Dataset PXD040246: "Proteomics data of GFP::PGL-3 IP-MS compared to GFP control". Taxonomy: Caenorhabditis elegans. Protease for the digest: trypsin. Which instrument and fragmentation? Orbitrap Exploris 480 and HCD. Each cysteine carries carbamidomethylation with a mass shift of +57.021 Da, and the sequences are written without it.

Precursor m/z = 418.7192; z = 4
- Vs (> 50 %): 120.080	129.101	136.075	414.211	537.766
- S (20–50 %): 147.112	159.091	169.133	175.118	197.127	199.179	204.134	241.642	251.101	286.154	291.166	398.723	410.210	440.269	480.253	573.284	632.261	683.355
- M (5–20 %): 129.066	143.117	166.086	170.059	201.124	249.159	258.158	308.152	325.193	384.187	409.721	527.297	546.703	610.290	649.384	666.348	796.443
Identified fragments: y1-H2O at 129.101; Imm-Y at 136.075; y1 at 147.112; Imm-W at 159.091; a2 at 258.158; b2 at 286.154; y6++ at 398.723; b3 at 414.211; y3 at 440.269; y7++ at 480.253; b4 at 527.297; y8++ at 537.766; y9++ at 573.284; y5 at 683.355; y6 at 796.443
Top candidate: WVQIADYINEHRK
Match probability: 99%
Modifications: none
Molecular formula: C76H114N22O21
Calculated mass: 1670.8529 Da
Precursor error: -3.1 ppm
Explained intensity: 48%
Protein match: DnaJ homolog subfamily C member 2 (dnj-11, Q94216)
Location: 479-491
Order not shown by the fragments: W1-V2, N9-E10, H11-R12